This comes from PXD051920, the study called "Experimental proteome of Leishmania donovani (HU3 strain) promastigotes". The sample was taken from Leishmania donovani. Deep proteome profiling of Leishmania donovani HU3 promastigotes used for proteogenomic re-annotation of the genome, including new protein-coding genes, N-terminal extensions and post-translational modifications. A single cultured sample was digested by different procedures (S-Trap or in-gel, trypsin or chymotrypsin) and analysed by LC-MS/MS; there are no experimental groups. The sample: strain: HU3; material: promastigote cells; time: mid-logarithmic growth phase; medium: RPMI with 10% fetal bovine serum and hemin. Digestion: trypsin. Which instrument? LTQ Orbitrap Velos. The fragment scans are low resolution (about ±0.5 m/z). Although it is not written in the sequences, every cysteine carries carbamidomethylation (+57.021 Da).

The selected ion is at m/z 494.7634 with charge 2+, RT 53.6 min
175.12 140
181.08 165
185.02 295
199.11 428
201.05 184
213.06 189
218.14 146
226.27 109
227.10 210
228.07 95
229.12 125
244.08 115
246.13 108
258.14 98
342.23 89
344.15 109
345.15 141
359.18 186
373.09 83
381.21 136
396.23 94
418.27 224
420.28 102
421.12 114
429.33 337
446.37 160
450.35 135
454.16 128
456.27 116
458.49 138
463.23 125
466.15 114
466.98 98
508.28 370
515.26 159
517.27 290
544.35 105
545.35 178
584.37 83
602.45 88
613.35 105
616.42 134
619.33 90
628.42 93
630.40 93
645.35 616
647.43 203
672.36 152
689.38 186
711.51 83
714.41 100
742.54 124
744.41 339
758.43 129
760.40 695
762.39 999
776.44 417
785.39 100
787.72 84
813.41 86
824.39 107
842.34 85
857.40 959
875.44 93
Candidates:
- MPDGAVTAVK | confident
Theoretical neutral mass: 987.5059 Da | Precursor mass error: +6.4 ppm | Intensity explained: 34% | Bonds covered: 8 of 9 | Measured neutral mass: 987.512 Da | Order not shown by the fragments: G4-A5
Interpreted peaks: 201.05 a2; 229.12 b2; 246.13 y2; 344.15 b3; 373.09 a4; 418.27 y4; 429.33 y9++; 454.16 b5-H2O; 517.27 y5; 645.35 y7; 672.36 b7; 760.40 y8; 824.39 b9-H2O; 842.34 b9; 857.40 y9